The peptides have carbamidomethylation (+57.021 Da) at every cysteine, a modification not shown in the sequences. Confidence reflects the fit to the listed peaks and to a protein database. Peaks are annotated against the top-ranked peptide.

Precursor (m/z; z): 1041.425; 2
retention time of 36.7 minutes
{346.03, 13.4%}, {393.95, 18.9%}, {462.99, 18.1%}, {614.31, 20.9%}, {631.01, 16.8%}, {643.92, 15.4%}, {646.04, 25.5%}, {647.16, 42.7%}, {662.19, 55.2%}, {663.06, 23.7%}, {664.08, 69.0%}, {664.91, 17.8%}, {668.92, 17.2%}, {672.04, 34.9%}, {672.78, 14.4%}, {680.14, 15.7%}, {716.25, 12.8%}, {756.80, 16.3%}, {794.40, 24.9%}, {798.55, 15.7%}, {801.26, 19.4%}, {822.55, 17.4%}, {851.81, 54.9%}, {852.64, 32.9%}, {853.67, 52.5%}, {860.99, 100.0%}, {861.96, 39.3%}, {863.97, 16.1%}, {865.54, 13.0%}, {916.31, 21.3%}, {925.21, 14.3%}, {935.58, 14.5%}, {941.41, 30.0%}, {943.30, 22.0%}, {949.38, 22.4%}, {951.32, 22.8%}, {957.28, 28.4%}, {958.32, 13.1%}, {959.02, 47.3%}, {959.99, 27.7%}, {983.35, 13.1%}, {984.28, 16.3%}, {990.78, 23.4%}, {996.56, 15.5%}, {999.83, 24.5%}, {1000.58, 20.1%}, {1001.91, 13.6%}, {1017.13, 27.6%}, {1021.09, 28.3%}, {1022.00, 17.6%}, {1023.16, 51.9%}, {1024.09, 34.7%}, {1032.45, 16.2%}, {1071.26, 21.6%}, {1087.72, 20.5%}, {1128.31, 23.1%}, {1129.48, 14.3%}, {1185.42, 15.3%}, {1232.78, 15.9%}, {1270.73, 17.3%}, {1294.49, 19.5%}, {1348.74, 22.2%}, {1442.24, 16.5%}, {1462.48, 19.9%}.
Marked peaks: {"346.03": "y4", "680.14": "y8", "794.40": "y10 +GG", "957.28": "y11 +Y", "1071.26": "y13 +GG", "1128.31": "y14 +G", "1185.42": "y15 +G", "1462.48": "y18 +GGY", "984.28": "y25²⁺", "662.19": "y8-H2O", "716.25": "b11-H2O", "1032.45": "precursor-H2O²⁺", "663.06": "y8-H2O+i", "958.32": "y11+i", "1129.48": "y14+i"}
Sequences that fit:
1. GGGGYGGGGGGYGGGGYGGGGGYGGGR [90%]
Mods: none; Molecular formula: C86H116N30O32; Explained intensity: 20%; Order not fixed by the main ion series: G3-G9, G10-Y12, G20-Y23, G24-R27

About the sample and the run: enzyme=trypsin. The technique used to fragment the peptides was CID. Low-resolution MS/MS; allow 0.5 m/z on fragment masses.